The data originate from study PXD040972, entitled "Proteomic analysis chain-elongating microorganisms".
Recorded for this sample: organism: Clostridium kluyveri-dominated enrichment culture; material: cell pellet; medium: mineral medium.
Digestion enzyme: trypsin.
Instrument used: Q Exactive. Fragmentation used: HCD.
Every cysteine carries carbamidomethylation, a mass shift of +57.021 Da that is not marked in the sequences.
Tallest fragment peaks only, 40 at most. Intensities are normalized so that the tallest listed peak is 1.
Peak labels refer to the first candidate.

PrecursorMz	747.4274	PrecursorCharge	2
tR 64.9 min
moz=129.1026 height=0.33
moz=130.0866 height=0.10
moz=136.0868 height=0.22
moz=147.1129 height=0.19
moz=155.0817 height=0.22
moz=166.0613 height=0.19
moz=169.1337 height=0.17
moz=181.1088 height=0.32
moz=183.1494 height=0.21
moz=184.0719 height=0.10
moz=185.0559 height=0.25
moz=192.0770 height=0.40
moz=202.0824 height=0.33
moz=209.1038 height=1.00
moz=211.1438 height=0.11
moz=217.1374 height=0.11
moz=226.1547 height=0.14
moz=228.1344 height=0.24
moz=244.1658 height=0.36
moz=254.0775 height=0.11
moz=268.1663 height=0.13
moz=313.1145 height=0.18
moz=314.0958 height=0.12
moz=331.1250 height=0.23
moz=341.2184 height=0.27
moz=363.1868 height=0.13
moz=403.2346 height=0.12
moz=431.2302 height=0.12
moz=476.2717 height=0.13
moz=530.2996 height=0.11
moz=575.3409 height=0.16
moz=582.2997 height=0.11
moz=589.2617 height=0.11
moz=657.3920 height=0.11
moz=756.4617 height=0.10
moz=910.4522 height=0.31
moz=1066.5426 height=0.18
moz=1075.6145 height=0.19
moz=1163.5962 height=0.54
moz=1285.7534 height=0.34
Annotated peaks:
m/z 129.1026: y1-H2O
m/z 130.0866: y1-NH3
m/z 147.1129: y1
m/z 181.1088: a2
m/z 209.1038: b2
m/z 226.1547: y2-H2O
m/z 244.1658: y2
m/z 268.1663: int. PLG
m/z 431.2302: int. PLGY
m/z 530.2996: int. PLGYV
m/z 657.3920: y7
m/z 756.4617: y8
m/z 1075.6145: y11
m/z 1285.7534: y13
Ranking:
  AHPLGYVVGTALAPK [90%]
Molecular formula: C70H112N18O18
Explained intensity: 40%
Bonds covered: 6 of 14
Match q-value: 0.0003
Residues the ladder does not order: A1-H2, P3-L4, G5-V7, G9-A13
Likely also present: NSEPGVGYDVLTDK, charge 2, m/z 747.36; its peaks: b2 202.0824, b3 331.1250, y3 363.1868, y4 476.2717, y5 575.3409, y8 910.4522, y10 1066.5426, y11 1163.5962